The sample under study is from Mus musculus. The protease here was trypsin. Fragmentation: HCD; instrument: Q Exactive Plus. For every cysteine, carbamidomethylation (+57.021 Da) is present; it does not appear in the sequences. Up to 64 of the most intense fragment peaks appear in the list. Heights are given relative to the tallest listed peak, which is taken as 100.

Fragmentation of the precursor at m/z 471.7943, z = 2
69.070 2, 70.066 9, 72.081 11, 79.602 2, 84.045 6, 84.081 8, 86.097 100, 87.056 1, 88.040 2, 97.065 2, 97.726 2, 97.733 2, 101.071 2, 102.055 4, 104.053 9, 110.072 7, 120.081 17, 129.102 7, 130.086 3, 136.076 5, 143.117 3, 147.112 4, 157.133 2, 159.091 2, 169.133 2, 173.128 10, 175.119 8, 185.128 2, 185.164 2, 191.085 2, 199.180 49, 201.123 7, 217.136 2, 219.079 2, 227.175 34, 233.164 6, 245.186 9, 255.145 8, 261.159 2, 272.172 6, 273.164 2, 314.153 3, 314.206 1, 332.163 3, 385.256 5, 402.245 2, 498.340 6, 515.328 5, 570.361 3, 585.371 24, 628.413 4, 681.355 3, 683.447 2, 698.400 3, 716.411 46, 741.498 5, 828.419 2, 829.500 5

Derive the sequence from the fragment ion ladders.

Given a precursor m/z of 471.7943 and a charge of 2+, the neutral mass equals 941.574 Da.

y ladder (C-terminus first), start = water + proton (19.018):
y1 175.119: +156.101 = R
y2 272.172: +97.053 = P
y3 385.256: +113.084 = L/I
y4 498.340: +113.084 = L/I
y5 585.371: +87.031 = S
y6 716.411: +131.040 = M
y7 829.500: +113.089 = L/I
Step from the final y ion to the whole peptide (MH+): 113.08 = L/I

Answer: the peptide is LLMSLLPR, with calculated mass 941.573 Da. Telling L from I takes more than these masses.

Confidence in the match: 99%
Fragment annotation:
mz,ion
86.097,imm(L/I)
199.180,a2
716.411,y6
227.175,b2
585.371,y5
173.128,int SL-CO
70.066,imm(P)
104.053,imm(M)
255.145,y2-NH3
175.119,y1
201.123,int SL
498.340,y4
272.172,y2
829.500,y7
385.256,y3
332.163,int LMS
698.400,y6-H2O
314.153,int LMS-H2O
191.085,int MS-CO
219.079,int MS
314.206,int SLL